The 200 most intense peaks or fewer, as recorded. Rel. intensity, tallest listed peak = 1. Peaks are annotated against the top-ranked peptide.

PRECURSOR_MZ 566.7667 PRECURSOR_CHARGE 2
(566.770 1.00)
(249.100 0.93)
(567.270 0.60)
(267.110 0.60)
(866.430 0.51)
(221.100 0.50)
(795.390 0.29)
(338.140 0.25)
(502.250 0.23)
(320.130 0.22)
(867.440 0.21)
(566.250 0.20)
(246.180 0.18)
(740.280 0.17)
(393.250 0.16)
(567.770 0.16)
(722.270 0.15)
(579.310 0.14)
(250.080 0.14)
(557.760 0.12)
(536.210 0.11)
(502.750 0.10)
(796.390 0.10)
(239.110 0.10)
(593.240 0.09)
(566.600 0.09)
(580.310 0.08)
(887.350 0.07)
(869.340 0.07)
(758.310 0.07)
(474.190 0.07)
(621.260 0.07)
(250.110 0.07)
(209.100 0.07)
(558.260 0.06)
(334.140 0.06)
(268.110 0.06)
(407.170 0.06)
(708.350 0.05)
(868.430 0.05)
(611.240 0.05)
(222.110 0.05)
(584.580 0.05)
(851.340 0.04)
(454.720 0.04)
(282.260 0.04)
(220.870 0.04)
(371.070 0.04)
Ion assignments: 246.180 is y2 +VK | 393.250 is y3 +F | 579.310 is y5 +GE | 708.350 is y6 +E | 795.390 is y7 +S | 866.430 is y8 +A | 502.250 is y9^2 +H | 267.110 is b2 +EH | 338.140 is b3 +A | 611.240 is b6 +SEG | 740.280 is b7 +E | 887.350 is b8 +F | 249.100 is b2-H2O | 320.130 is b3-H2O | 407.170 is b4-H2O | 536.210 is b5-H2O | 593.240 is b6-H2O | 722.270 is b7-H2O | 869.340 is b8-H2O | 239.110 is a2 | 557.760 is precursor-H2O^2 | 334.140 is GEF internal | 502.750 is y9^2+i | 558.260 is precursor-H2O^2+i | 580.310 is y5+i | 796.390 is y7+i | 867.440 is y8+i
Peptide: EHASEGEFVK (0.99)
Molecular formula: C49H73N13O18
Error: -0.7 ppm
Intensity explained: 60%
Bond coverage: 8 of 9
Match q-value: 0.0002
Measured neutral mass: 1131.519 Da

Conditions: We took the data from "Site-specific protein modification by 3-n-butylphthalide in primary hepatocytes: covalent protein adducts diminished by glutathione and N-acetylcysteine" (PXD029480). The sample material stems from Rattus norvegicus. The protein sample was treated with trypsin for digestion. Spectra from Q Exactive HF-X.